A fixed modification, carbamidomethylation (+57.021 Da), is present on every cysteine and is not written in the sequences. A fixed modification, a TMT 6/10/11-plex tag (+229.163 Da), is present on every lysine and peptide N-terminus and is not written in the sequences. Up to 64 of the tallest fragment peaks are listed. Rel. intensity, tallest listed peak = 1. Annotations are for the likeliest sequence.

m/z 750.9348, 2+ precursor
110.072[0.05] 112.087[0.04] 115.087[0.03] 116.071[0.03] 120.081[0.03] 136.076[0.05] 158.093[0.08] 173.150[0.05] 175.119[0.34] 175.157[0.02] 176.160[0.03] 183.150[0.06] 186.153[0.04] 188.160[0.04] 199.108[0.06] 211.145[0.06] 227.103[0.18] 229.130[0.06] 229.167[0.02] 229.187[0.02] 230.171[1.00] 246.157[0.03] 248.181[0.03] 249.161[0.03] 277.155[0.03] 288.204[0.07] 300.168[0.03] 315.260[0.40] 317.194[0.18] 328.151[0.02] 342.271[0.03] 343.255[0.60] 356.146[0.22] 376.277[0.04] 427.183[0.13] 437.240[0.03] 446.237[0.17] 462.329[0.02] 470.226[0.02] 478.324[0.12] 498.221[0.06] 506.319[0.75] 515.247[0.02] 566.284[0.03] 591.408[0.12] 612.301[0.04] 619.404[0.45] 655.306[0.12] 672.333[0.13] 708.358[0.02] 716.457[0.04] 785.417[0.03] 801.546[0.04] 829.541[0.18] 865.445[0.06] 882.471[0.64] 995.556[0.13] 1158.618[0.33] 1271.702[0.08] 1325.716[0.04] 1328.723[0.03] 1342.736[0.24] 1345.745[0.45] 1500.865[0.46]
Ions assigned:
mz,ion
175.12,y1 +R
246.16,y2 +A
317.19,y3 +A
446.24,y4 +E
672.33,y6 +PE
785.42,y7 +L
882.47,y8 +P
995.56,y9 +I
1158.62,y10 +Y
343.26,b1 +I
506.32,b2 +Y
619.40,b3 +I
716.46,b4 +P
829.54,b5 +L
158.09,y1-17
229.13,y2-17
300.17,y3-17
655.31,y6-17
865.45,y8-17
315.26,a1
478.32,a2
591.41,a3
801.55,a5
1500.87,precursor
183.15,int. IP-28
199.11,int. PE-28
211.15,int. IP
227.10,int. PE
249.16,int. YI-28
277.16,int. YI
356.15,int. PEE
427.18,int. PEEA
437.24,int. PLPE
498.22,int. PEEAA
566.28,int. PLPEE
112.09,imm. R-17
136.08,imm. Y
230.17,whole tag
Top candidate: IYIPLPEEAAR [secure, 99%]
Formula: C67[13C]4H114N15[15N]O19; Calculated monoisotopic mass: 1499.8551 Da; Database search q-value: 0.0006; Protein match: Vacuolar protein sorting-associated protein 4A (VPS4A, Q9UN37); Residues: 289-299

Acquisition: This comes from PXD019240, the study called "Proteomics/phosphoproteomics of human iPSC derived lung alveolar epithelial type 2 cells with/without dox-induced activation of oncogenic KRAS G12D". The biological material was derived from Homo sapiens. Experimental condition: strain: iPSC line with NKX2-1 GFP and SFTPC tdTomato reporters; material: iPSC-derived alveolar epithelial type 2 cells; genotype: doxycycline-inducible KRAS G12D in AAVS1; extract: whole proteome; tmt mix: doxycycline vs vehicle. Digestion protease: trypsin. Note that the instrument was Q Exactive HF-X. The peak lists were processed by MaxQuant, which moves fragments of known charge to their 1+ m/z.